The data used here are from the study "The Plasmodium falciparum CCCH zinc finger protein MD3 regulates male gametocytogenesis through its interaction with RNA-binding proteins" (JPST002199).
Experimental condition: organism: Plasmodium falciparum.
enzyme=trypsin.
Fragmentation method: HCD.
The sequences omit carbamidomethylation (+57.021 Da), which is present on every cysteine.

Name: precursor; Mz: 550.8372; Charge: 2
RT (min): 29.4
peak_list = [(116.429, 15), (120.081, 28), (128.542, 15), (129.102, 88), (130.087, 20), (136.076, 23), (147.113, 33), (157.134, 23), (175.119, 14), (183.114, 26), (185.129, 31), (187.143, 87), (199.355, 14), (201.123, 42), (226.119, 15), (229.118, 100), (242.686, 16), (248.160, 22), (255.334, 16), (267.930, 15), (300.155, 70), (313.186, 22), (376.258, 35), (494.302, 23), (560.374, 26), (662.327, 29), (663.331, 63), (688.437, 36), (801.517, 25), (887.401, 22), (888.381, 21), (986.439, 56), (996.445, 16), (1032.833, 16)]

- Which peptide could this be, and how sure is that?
  LDALQAIKTK
Reliability: secure, 99%

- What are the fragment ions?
  147.113 (y1), 248.160 (y2), 376.258 (y3), 560.374 (y5), 688.437 (y6), 801.517 (y7), 494.302 (y9^2), 229.118 (b2), 300.155 (b3), 129.102 (y1-H2O), 130.087 (y1-NH3), 201.123 (a2), 313.186 (internal ALQ)

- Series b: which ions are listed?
  b2 and b3.

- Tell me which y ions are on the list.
  y1, y2, y3, y5, y6, y7 and y9.